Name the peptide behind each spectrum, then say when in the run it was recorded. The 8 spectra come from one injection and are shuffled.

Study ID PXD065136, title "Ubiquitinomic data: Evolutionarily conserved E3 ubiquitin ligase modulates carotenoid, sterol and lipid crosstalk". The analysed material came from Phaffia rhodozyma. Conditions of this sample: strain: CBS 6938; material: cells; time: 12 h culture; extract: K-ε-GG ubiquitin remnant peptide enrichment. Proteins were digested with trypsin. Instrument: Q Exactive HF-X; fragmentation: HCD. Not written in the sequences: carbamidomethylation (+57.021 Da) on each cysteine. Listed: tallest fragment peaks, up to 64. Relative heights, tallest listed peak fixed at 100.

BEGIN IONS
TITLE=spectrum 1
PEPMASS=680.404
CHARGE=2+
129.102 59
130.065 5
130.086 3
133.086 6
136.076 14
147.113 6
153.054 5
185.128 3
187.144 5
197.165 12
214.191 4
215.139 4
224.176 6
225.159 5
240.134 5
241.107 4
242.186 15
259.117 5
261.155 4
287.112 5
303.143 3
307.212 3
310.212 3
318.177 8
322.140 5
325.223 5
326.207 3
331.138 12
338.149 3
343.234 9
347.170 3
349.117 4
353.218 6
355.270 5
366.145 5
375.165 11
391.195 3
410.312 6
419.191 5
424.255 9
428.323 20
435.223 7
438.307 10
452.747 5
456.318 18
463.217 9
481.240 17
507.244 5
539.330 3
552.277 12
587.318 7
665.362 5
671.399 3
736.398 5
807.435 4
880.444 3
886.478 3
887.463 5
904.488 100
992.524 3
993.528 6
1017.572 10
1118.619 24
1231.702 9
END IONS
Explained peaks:
147.11: y_1
261.16: y_2
318.18: y_3
481.24: y_4
552.28: y_5
665.36: y_6
736.40: y_7
807.44: y_8
904.49: y_9
452.75: y_9++
1017.57: y_10
1118.62: y_11
1231.70: y_12
242.19: b_2
343.23: b_3
456.32: b_4
129.10: y_1-H2O
130.09: y_1-NH3
887.46: y_9-NH3
224.18: b_2-H2O
225.16: b_2-NH3
325.22: b_3-H2O
326.21: b_3-NH3
438.31: b_4-H2O
214.19: a_2
428.32: a_4
671.40: prec-H2O++
185.13: int. AL
187.14: int. LT-CO
215.14: int. LT
240.13: int. PAA
353.22: int. IPAA
424.26: int. PAALA
587.32: int. PAALAY
136.08: Imm-Y
Match: KLTIPAALAYGNK
Assignment confidence: secure
RT: 68.5 min

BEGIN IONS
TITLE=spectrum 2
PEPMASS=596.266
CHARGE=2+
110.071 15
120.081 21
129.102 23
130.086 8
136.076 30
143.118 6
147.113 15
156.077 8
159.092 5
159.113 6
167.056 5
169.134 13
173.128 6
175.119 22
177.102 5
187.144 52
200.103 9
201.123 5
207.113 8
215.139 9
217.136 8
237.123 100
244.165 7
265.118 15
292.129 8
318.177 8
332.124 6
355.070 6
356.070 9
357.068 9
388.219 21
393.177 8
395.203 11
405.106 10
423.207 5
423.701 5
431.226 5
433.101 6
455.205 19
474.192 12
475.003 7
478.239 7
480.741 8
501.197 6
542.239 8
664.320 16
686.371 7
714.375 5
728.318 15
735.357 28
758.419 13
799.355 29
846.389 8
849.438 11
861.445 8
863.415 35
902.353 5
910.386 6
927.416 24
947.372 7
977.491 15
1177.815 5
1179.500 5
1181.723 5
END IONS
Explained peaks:
175.12: y_1
395.20: y_3
542.24: y_4
728.32: y_5
799.36: y_6
927.42: y_7
265.12: b_2
393.18: b_3
478.24: y_4-CH4SO
664.32: y_5-CH4SO
735.36: y_6-CH4SO
863.42: y_7-CH4SO
910.39: y_7-NH3
237.12: a_2
136.08: Imm-Y
159.09: Imm-W
Match: TYQAWM(ox)GYR
Assignment confidence: secure
RT: 52.2 min

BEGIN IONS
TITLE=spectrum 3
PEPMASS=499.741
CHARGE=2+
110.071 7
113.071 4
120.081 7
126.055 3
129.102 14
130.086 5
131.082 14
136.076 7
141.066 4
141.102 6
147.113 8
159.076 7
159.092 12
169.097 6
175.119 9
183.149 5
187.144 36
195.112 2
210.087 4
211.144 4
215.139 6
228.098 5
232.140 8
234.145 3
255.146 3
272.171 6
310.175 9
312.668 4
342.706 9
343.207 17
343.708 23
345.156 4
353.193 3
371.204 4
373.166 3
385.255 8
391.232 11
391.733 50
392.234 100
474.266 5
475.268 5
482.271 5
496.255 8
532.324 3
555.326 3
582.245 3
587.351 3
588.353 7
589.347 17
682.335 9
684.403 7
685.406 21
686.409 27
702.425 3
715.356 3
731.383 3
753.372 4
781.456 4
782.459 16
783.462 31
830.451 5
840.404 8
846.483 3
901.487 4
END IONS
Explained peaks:
147.11: y_1
310.18: y_2
496.26: y_3
682.34: y_4
753.37: y_5
840.40: y_6
159.08: b_2
129.10: y_1-H2O
130.09: y_1-NH3
141.07: b_2-H2O
228.10: b_3-H2O
131.08: a_2
136.08: Imm-Y
159.09: Imm-W
Match: GTSAWWYK
Assignment confidence: secure
Probable second peptide in the scan: TIPPLLEGR (2+, m/z 498.30): y_1 175.12, b_2 215.14, y_2 232.14, y_4 474.27, y_5 587.35, y_6 684.40, y_7 781.46
RT: 66.7 min

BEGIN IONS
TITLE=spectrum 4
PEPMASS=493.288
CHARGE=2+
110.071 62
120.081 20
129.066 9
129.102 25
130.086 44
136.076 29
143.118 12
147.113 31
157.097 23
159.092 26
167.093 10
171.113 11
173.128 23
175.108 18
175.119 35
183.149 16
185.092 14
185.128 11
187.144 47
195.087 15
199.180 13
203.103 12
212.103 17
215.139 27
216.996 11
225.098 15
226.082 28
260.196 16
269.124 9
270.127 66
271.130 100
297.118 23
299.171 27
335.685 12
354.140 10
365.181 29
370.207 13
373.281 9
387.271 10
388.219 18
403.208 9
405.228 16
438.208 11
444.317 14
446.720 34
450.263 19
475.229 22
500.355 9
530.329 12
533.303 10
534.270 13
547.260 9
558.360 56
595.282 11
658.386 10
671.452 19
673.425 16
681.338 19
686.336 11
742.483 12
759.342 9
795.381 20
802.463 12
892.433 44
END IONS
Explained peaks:
147.11: y_1
260.20: y_2
373.28: y_3
444.32: y_4
558.36: y_5
742.48: y_7
129.10: y_1-H2O
130.09: y_1-NH3
226.08: b_2-H2O
297.12: b_3-H2O
595.28: b_6-H2O
Match: ENAINALIK
Assignment confidence: secure
RT: 63.8 min

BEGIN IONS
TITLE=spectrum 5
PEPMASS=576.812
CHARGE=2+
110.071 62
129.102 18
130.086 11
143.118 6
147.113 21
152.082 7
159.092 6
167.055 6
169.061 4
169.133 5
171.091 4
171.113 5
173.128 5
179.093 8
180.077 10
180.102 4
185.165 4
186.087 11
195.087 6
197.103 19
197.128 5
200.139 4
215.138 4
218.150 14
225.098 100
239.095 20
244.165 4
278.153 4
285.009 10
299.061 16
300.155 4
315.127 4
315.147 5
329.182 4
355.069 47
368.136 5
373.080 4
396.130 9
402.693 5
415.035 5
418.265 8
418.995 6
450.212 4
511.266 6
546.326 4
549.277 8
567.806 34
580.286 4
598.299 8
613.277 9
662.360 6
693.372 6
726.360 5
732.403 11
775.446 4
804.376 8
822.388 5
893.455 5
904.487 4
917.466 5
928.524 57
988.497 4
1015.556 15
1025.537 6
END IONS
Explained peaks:
147.11: y_1
218.15: y_2
418.27: y_4
546.33: y_5
732.40: y_6
928.52: y_8
1015.56: y_9
225.10: b_2
822.39: b_7
129.10: y_1-H2O
130.09: y_1-NH3
200.14: y_2-H2O
804.38: b_7-H2O
402.69: b_7-H2O++
917.47: b_8-H2O
988.50: b_9-H2O
197.10: a_2
567.81: prec-H2O++
169.13: int. PV-CO
197.13: int. PV
315.15: int. WQ
329.18: int. QSI
511.27: int. PVWQ
598.30: int. PVWQS
110.07: Imm-H
159.09: Imm-W
Match: HSPVWQSIAK
Assignment confidence: secure
RT: 43.4 min

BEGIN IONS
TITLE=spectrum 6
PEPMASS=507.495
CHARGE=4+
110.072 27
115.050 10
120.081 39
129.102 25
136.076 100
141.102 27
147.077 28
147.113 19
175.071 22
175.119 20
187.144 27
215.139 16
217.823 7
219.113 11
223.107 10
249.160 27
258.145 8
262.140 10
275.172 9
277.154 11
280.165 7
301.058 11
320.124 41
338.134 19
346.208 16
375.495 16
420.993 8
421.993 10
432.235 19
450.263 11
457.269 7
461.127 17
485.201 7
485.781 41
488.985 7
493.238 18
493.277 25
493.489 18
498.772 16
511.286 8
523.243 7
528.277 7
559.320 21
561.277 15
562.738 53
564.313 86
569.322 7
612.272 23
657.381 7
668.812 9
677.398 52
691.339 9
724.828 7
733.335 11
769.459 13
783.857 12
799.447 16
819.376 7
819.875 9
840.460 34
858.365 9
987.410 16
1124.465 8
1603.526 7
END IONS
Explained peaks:
175.12: y_1
432.24: y_3
561.28: y_4
858.37: y_6
987.41: y_7
1124.47: y_8
562.74: y_8++
375.50: y_8+++
612.27: y_9++
668.81: y_10++
733.34: y_11++
783.86: y_12++
819.38: y_13++
691.34: b_5
485.20: y_7-H2O++
110.07: Imm-H
120.08: Imm-F
819.88: y_13++ isotope
Match: K(gg)FATEIVHECHEAWR
Assignment confidence: secure
Probable second peptide in the scan: SSYIAFAQK (2+, m/z 507.77): y_1 147.11, b_2 175.07, y_2 275.17, b_3 338.13, y_3 346.21, y_4 493.28, y_5 564.31, y_6 677.40, y_7 840.46
RT: 50.4 min

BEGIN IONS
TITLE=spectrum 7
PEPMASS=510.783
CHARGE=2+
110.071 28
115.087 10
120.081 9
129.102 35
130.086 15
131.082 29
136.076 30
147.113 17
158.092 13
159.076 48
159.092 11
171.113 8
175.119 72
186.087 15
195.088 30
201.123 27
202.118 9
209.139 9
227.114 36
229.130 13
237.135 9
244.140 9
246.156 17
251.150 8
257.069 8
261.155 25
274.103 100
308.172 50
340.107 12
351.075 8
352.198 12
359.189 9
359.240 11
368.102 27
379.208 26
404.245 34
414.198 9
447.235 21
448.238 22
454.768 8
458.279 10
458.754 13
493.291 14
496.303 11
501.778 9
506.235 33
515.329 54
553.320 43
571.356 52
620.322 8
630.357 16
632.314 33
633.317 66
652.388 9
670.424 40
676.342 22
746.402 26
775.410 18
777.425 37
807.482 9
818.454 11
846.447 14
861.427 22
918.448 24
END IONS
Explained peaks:
175.12: y_1
246.16: y_2
515.33: y_5
630.36: y_6
777.43: y_7
244.14: b_2
506.24: b_4
676.34: b_6
775.41: b_7
846.45: b_8
158.09: y_1-NH3
229.13: y_2-NH3
458.75: y_8-NH3++
227.11: b_2-NH3
818.45: a_8
501.78: prec-H2O++
120.08: Imm-F
Match: SRFDGIVAR
Assignment confidence: secure
RT: 34.0 min

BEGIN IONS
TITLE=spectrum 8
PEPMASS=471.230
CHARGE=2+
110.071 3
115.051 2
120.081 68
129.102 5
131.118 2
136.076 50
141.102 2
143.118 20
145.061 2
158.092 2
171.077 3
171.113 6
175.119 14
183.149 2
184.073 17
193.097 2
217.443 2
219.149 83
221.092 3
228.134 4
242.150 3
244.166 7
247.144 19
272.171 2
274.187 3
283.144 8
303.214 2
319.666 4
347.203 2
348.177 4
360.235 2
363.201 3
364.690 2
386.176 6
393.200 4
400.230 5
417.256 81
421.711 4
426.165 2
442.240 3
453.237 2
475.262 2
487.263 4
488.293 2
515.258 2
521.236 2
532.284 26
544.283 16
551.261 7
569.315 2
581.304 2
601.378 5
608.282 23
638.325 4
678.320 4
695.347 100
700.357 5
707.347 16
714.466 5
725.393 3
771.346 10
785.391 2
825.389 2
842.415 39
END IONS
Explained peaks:
175.12: y_1
347.20: y_3
551.26: y_5
608.28: y_6
771.35: y_7
386.18: y_7++
171.11: b_2
158.09: y_1-NH3
487.26: y_5-CH4SO
544.28: y_6-CH4SO
707.35: y_7-CH4SO
143.12: a_2
136.08: Imm-Y
Match: GLYGGM(ox)TAR
Assignment confidence: secure
RT: 20.6 min